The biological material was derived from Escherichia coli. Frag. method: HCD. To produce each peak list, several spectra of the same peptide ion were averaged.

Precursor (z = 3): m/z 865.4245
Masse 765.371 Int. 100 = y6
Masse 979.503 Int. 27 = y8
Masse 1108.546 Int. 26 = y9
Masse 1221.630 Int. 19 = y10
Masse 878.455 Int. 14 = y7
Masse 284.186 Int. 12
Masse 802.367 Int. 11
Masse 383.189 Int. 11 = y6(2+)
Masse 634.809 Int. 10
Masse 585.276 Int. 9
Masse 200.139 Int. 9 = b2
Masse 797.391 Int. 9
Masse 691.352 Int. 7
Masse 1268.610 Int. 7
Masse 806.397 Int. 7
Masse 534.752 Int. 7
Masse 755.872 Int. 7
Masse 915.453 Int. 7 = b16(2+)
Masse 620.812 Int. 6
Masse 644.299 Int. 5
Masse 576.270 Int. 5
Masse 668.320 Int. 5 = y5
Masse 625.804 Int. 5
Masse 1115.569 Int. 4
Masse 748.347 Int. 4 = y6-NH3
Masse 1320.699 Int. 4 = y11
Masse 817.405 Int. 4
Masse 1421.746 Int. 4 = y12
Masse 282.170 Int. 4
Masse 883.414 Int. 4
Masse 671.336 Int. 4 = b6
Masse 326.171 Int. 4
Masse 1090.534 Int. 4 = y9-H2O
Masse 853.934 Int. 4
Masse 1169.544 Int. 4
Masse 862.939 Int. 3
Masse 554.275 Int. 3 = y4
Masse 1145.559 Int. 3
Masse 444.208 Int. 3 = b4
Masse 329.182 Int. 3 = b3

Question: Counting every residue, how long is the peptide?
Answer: The peptide has 22 residues.

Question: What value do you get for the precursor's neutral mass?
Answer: 2593.252 Da, i.e. (m/z − 1.00728) × 3.

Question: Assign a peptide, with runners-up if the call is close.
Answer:
1. AKEDNIEM(+57.02)QGTVLETLPNTMFR (high, 90%)
2. AKEDNIE(+57.02)MQGTVLETLPNTMFR (very low, 5%)

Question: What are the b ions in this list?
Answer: b2, b3, b4, b6 and b16.